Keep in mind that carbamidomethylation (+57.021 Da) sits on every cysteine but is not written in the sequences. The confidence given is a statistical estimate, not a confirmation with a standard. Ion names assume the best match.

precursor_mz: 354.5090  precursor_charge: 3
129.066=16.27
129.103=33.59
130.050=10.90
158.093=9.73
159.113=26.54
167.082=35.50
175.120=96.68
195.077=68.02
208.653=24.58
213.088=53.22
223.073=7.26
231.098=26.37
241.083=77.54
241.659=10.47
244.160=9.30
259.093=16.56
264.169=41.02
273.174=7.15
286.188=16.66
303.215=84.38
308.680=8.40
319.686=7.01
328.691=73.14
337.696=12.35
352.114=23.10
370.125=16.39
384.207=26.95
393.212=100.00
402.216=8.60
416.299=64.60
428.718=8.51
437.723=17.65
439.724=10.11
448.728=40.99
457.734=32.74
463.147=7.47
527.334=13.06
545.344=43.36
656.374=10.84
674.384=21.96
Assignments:
* 175.120 = y1+
* 303.215 = y2+
* 416.299 = y3+
* 208.653 = y3++
* 545.344 = y4+
* 273.174 = y4++
* 674.384 = y5+
* 337.696 = y5++
* 402.216 = y6++
* 259.093 = b2+
* 158.093 = y1-NH3+
* 286.188 = y2-NH3+
* 527.334 = y4-H2O+
* 264.169 = y4-H2O++
* 656.374 = y5-H2O+
* 328.691 = y5-H2O++
* 393.212 = y6-H2O++
* 457.734 = y7-H2O++
* 241.083 = b2-H2O+
* 370.125 = b3-H2O+
* 231.098 = a2+
First choice: EEEEELKR, near certain
Modifications: none; Chemical formula: C43H72N12O19; Error: +1.4 ppm; Explained intensity: 65%; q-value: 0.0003; Neutral mass: 1060.505 Da; Order not fixed by the main ion series: none

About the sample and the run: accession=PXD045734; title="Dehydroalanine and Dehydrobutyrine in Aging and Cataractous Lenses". The sample under study is from Homo sapiens. Conditions of this sample: material: lens fiber cells; extract: urea-insoluble fraction. Proteins were proteolysed with trypsin. The instrument in this experiment was Q Exactive; ions were fragmented by HCD.